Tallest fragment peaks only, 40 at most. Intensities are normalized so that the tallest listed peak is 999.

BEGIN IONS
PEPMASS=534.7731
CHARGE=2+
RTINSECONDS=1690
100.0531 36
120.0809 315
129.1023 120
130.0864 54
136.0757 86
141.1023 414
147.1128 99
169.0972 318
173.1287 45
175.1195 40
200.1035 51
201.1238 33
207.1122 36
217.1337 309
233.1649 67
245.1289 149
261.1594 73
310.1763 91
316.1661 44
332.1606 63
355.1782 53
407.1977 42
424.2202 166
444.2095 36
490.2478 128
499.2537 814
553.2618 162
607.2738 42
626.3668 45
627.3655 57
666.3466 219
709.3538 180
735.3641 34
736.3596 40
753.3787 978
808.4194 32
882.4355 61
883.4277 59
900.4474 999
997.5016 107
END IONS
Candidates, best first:
* APFSLENYK	near certain, 99%
Molecular formula: C50H73N11O15; Bond coverage: 8 of 8; Protein: Beta-Ala-His dipeptidase (Celly_1612, F0RA92); Location: 270-278; Species: Cellulophaga lytica; Observed mass: 1067.532 Da
Fragment annotation:
* 900.45 = y7
* 753.38 = y6
* 499.25 = y8^2+
* 141.10 = a2
* 169.10 = b2
* 120.08 = imm(F)
* 217.13 = internal PF-CO
* 666.35 = y5
* 424.22 = y3
* 553.26 = y4
* 245.13 = internal PF
* 490.25 = y8-H2O^2+
* 129.10 = y1-H2O
* 997.50 = y8
* 147.11 = y1
* 310.18 = y2
* 136.08 = imm(Y)
* 332.16 = internal PFS
* 882.44 = y7-H2O
* 883.43 = y7-NH3
* 130.09 = y1-NH3
* 173.13 = internal SL-CO
* 316.17 = b3
* 407.20 = y3-NH3
* 444.21 = internal SLEN
* 735.36 = y6-H2O
* 201.12 = internal SL

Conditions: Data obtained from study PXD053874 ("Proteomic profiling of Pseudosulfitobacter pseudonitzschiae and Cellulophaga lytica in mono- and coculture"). Organisms in this study: Cellulophaga lytica and Pseudosulfitobacter pseudonitzschiae. Digest: trypsin. Instrument used: Orbitrap Exploris 480. Fragmentation used: HCD.